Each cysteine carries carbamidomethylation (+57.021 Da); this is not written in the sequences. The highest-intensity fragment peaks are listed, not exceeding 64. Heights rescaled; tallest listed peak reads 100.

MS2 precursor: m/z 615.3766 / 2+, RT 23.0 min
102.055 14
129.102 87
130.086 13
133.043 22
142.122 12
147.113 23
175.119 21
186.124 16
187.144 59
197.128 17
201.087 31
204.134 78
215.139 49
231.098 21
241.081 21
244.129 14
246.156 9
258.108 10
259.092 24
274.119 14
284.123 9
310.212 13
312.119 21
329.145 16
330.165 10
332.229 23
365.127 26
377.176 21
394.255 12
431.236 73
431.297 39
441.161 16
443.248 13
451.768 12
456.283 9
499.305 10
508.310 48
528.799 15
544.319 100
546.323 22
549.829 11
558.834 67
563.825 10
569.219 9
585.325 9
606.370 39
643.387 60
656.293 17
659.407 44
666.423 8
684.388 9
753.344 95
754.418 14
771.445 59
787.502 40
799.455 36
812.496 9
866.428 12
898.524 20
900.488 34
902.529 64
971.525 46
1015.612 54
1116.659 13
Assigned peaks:
147.113,y1
204.134,y2
332.229,y3
431.297,y4
546.323,y5
659.407,y6
787.502,y7
394.255,y7(2+)
902.529,y8
451.768,y8(2+)
1015.612,y9
508.310,y9(2+)
1116.659,y10
558.834,y10(2+)
215.139,b2
443.248,b4
799.455,b7
898.524,b8
129.102,y1-H2O
130.086,y1-NH3
186.124,y2-H2O
499.305,y9-H2O(2+)
549.829,y10-H2O(2+)
197.128,b2-H2O
310.212,b3-H2O
666.423,b6-H2O
187.144,a2
606.370,parent-H2O(2+)
244.129,internal-DK
330.165,internal-TLD
456.283,internal-KLDV
Top candidate: LTLDKLDVKGK
Assignment confidence: 0.99
Modified residues: none; Theoretical neutral mass: 1228.7391 Da; Mass error: -0.4 ppm; Protein: Phosphoglycerate kinase 1 (PGK1, P00558); Position in protein: 7-17
Another precursor seems to contribute: EEAEQVLGQAR, 2+, precursor 615.31. Ions: y1 175.119, y2 246.156, b2 259.092, y4 431.236, y5 544.319, y6 643.387, y7 771.445, y8 900.488, y9 971.525

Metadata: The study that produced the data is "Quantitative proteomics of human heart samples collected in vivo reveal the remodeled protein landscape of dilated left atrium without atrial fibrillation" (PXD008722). Sample species: Homo sapiens. Deep label-free proteomics of cardiac biopsies taken during mitral valve surgery from patients with mitral valve regurgitation and dilated left atrium but no atrial fibrillation, comparing right atrium, left atrium and left ventricle. These runs cover only right atrial biopsies from three individuals, each pre-fractionated into 12 high-pH fractions. Recorded for this sample: material: right atrium biopsy; clinical group: mitral valve regurgitation; fraction: 9. Enzyme: trypsin. MS/MS on Q Exactive, fragmentation by HCD.